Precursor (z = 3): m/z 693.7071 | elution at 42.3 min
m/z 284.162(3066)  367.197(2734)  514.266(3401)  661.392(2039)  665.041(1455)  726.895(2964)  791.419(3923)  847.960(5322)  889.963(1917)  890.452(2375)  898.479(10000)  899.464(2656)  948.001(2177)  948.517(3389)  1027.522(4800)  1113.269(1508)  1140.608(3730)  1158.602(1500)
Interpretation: SPVTLEAQIIHSLESLDAR
Estimated probability: 90%
Close rivals: none close
Formula: C90H151N25O31
Error: -0.6 ppm
Share of listed intensity explained: 75%
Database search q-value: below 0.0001
From protein: OB-fold nucleic acid binding domain protein (MXAN_2808, Q1D8J8)
Position in protein: 305-323
Observed mass: 2078.099 Da
Order taken from the database: S1-V3, A7-I9, S12-R19
Annotation:
y8: 890.452
y9 +H: 1027.522
y9^2: 514.266
y10 +I: 1140.608
y13^2 +AQI: 726.895
y14^2 +E: 791.419
y15^2 +L: 847.960
y16^2 +T: 898.479
b3 +SPV: 284.162
y16-NH3^2: 889.963
b4-H2O: 367.197

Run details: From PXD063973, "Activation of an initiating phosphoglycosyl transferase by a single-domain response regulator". This sample is of Myxococcus xanthus DK 1622 origin. The sample: strain: DK1622 background; material: cells. Protease for the digest: trypsin. Spectra from Orbitrap Exploris 480, fragmentation method HCD.